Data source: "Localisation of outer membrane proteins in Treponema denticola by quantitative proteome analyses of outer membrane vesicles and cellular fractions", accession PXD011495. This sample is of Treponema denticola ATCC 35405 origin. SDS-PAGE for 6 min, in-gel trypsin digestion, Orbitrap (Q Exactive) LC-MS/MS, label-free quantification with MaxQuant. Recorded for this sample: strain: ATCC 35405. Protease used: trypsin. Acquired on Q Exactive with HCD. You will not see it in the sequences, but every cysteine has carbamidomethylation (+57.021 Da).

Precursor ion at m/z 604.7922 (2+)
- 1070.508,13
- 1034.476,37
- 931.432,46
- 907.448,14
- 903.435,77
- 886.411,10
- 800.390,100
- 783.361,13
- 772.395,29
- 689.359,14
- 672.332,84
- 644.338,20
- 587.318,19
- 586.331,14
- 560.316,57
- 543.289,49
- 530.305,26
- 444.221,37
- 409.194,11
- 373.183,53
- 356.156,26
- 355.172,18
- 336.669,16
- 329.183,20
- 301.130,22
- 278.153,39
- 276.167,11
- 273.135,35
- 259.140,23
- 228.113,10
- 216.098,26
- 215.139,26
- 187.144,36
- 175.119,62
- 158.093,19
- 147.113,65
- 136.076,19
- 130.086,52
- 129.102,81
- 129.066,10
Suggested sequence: RGTEVEQMMK [very high, 99%]
Source protein: V-type ATP synthase alpha chain (atpA, Q73M28)
Residues: 460-469
Neutral mass: 1207.570 Da
Peak annotations:
129.10: y1-H2O+
130.09: y1-NH3+
147.11: y1+
278.15: y2+
336.67: b6++
409.19: y3+
444.22: b4+
543.29: b5+
644.34: a6+
672.33: b6+
772.40: a7+
783.36: b7-NH3+
800.39: b7+
903.44: a8+
931.43: b8+